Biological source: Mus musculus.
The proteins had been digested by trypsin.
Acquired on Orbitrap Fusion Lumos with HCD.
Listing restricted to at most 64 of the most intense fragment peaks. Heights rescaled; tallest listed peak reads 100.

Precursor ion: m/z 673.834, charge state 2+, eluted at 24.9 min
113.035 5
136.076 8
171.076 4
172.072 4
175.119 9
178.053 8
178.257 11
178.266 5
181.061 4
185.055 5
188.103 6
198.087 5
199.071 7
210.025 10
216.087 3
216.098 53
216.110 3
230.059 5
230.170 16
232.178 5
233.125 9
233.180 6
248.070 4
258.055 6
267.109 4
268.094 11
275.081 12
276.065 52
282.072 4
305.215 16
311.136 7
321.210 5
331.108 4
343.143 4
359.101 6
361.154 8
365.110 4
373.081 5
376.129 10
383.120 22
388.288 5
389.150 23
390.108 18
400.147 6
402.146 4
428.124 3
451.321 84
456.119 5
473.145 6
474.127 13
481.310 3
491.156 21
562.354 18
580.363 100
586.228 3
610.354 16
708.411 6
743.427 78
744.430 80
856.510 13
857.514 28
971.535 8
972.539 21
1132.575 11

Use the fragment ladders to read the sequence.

A precursor at m/z 673.834 with charge 2+ means a neutral mass of 1345.653 Da.

y series | from C-terminus | start H2O + H+ (19.018):
y1 451.321: +432.303 = K(+304.21)
y2 580.363: +129.042 = E
y3 743.427: +163.064 = Y
y4 856.510: +113.083 = L/I
y5 971.535: +115.025 = D
MH+ - last y ion: 375.13 = an unresolved gap

b series, N-terminal end first, starting from the mass of a proton (1.007):
b2 216.098: +215.091 = a gap, perhaps N + T, or Q + S
b3 376.129: +160.031 = C(+57.02)
b4 491.156: +115.027 = D

Putting the steps together: <215.091>C[+57.0215]DLYEK[+304.2071]. This is not a full sequence. L is written for L/I.

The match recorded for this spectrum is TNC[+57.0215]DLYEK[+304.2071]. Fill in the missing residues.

TN accounts for the 215.091 gap (calc. 215.091).
The peptide's calculated mass is 1345.651 Da.

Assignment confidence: secure, 99%
Annotation: 451.321 is y1; 580.363 is y2; 743.427 is y3; 856.510 is y4; 971.535 is y5; 216.098 is b2; 376.129 is b3; 491.156 is b4; 562.354 is y2-H2O; 198.087 is b2-H2O; 199.071 is b2-NH3; 359.101 is b3-NH3; 473.145 is b4-H2O; 474.127 is b4-NH3; 586.228 is b5-H2O; 188.103 is a2; 248.070 is internal C[+57.0215]D-CO; 275.081 is internal NC[+57.0215]; 276.065 is internal C[+57.0215]D; 389.150 is internal C[+57.0215]DL; 390.108 is internal NC[+57.0215]D; 136.076 is Imm-Y; 305.215 is whole tag